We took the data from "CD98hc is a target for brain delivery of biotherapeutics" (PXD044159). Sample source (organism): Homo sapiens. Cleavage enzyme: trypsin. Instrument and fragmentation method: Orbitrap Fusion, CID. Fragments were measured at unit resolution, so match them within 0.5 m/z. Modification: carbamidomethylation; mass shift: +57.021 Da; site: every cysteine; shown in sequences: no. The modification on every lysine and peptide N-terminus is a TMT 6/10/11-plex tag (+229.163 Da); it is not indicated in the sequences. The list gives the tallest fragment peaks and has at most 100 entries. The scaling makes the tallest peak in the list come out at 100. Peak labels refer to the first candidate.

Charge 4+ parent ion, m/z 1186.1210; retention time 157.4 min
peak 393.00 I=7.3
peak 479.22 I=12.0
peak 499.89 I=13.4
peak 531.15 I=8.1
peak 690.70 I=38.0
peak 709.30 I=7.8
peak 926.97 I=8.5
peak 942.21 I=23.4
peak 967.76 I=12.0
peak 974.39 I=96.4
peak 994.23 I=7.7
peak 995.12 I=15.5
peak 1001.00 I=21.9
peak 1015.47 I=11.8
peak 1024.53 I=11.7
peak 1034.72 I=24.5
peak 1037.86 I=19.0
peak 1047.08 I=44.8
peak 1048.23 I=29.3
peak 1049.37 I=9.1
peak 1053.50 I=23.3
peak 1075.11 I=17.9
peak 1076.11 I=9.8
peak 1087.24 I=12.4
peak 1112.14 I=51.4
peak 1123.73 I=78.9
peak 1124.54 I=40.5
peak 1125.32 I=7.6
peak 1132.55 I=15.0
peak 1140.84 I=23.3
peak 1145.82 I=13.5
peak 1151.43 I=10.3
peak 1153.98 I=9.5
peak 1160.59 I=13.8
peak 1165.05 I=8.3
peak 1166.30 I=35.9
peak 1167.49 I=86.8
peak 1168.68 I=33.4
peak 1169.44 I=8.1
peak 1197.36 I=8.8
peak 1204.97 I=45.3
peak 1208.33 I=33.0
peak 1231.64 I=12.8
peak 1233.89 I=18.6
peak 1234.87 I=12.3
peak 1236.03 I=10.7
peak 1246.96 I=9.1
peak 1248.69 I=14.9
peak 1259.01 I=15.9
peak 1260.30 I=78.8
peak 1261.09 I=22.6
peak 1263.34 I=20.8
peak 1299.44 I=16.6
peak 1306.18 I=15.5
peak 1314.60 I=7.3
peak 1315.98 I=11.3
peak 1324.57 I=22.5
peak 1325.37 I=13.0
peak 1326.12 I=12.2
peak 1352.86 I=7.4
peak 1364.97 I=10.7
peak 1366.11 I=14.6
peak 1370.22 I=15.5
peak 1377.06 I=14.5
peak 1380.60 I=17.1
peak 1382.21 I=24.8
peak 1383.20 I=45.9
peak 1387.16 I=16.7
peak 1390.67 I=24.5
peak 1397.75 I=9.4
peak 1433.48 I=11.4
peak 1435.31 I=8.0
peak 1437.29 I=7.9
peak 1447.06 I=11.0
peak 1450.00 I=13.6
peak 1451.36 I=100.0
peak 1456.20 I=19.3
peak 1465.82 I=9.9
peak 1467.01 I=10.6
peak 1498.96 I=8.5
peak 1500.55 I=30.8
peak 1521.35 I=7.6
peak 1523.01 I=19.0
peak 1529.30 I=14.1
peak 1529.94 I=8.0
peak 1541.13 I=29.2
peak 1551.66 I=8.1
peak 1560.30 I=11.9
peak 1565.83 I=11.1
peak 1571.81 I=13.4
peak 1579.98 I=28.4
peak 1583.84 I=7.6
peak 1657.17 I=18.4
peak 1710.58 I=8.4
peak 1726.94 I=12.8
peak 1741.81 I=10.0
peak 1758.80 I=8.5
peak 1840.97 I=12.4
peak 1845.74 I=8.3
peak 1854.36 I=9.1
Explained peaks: none
Putative peptide: unknown